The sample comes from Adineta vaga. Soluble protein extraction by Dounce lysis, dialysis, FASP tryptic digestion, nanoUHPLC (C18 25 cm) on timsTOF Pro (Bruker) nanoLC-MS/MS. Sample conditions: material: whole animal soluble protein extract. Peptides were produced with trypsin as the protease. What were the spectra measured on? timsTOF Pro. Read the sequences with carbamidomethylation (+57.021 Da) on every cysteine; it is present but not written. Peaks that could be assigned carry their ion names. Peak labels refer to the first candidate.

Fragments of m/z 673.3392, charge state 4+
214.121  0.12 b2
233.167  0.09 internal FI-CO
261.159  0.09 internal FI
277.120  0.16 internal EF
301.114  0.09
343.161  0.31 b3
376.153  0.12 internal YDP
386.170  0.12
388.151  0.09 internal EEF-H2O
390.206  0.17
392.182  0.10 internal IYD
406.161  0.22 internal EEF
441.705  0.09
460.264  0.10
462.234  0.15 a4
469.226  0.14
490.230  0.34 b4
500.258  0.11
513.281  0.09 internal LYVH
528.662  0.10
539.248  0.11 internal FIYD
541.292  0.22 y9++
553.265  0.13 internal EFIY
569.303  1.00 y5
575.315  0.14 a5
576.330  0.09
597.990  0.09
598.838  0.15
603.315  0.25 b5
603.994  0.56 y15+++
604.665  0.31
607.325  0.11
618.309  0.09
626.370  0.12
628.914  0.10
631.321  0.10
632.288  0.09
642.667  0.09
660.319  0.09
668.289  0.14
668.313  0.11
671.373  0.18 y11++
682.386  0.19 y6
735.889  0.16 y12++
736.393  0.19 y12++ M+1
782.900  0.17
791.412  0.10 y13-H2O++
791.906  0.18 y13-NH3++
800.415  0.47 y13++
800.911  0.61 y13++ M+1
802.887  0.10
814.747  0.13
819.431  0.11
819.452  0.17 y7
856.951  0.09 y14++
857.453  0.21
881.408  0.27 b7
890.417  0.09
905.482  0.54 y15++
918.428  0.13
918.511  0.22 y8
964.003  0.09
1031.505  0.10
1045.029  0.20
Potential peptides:
1. NVEFIYDPLEEFLYVHIPHTSK | 99%
Precursor mass error: -5.6 ppm | Explained intensity: 66% | Cleavages seen: 14 of 21